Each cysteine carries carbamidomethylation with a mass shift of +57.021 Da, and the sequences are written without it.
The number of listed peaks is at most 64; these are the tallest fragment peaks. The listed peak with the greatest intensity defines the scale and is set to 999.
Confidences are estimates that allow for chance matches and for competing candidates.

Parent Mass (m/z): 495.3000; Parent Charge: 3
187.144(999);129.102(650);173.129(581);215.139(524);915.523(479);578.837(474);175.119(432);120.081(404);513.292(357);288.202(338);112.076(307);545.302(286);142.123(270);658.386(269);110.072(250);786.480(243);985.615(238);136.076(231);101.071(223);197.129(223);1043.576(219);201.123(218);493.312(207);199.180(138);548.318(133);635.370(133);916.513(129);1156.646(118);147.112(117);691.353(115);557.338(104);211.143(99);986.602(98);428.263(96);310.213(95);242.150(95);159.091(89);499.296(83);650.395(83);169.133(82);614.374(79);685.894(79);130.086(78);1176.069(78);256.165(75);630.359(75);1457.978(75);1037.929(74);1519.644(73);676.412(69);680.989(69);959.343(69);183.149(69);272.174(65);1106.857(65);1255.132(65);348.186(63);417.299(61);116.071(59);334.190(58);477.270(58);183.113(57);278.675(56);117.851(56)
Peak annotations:
* 101.07 = immonium Q
* 175.12 = y1
* 187.14 = a2
* 197.13 = b2-H2O
* 215.14 = b2
* 242.15 = int(LQ)
* 288.20 = y2
* 310.21 = b3-H2O
* 513.29 = y8-H2O++
* 545.30 = y4
* 578.84 = y9++
* 635.37 = y10++
* 658.39 = y5
* 685.89 = y11++
* 786.48 = y6
* 915.52 = y7
* 1043.58 = y8
* 1156.65 = y9
Rank 1: ITILQEKLQEIR (confident, 99%)
Modifications: none
Formula: C66H118N18O20
Theoretical neutral mass: 1482.8770 Da
Error: +0.8 ppm
Explained intensity: 47%
From protein: AT-rich interactive domain-containing protein 4B (ARID4B, Q4LE39)
Position in protein: 1233-1244
Species: Homo sapiens
Order taken from the database: Q9-E10

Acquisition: This sample is of Homo sapiens origin. Experimental condition: material: peripheral blood mononuclear cells; treatment: inflammatory stimulation plus dexamethasone; extract: nuclear proteins; method: Q Exactive LC-MS/MS. Protease: trypsin. The technique used to fragment the peptides was HCD.